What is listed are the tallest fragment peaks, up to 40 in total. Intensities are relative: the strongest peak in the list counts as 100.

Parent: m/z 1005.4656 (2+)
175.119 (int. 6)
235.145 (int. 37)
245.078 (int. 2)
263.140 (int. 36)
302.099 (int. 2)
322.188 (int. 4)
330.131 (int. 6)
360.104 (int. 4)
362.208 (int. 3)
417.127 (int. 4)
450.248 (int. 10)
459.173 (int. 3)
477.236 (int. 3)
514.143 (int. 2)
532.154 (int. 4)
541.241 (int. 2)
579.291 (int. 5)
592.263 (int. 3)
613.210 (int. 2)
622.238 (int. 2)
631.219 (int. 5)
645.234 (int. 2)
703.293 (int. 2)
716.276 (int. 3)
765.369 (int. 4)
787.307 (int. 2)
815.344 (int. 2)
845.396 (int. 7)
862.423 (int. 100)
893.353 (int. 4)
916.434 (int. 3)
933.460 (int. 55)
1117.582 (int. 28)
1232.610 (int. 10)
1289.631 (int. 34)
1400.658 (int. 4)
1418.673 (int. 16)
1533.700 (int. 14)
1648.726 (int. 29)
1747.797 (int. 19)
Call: YVVDDEGDLAAPWEQFR
Chance of being right: 0.99
Modifications: none
Chemical formula: C91H128N22O30
Theoretical neutral mass: 2008.9167 Da
Matched intensity: 95%
Bond coverage: 14 of 16
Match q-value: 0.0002
Source protein: YbjN domain-containing protein (SRIMR7_20745, A0ABY3Z388)
Order taken from the database: Y1-V2, L9-A10
Marked peaks:
175.119 → y1
235.145 → a2
245.078 → DE internal
263.140 → b2
302.099 → DEG internal
322.188 → y2
330.131 → VDD internal
360.104 → DDE internal
362.208 → b3
417.127 → DDEG internal
450.248 → y3
459.173 → VDDE internal
477.236 → b4
541.241 → PWEQ internal
579.291 → y4
592.263 → b5
703.293 → b6-H2O
765.369 → y5
845.396 → y6-NH3
862.423 → y6
893.353 → b8
916.434 → y7-NH3
933.460 → y7
1117.582 → y9
1232.610 → y10
1289.631 → y11
1400.658 → y12-H2O
1418.673 → y12
1533.700 → y13
1648.726 → y14
1747.797 → y15

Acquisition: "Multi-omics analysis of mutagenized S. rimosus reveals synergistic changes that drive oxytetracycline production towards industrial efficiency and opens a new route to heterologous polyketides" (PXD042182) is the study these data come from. Organism of origin: Streptomyces rimosus subsp. rimosus. Experimental condition: material: cells. Digest: trypsin. The instrument was Q Exactive HF. The software merged each recognised isotope cluster into one peak at charge 1.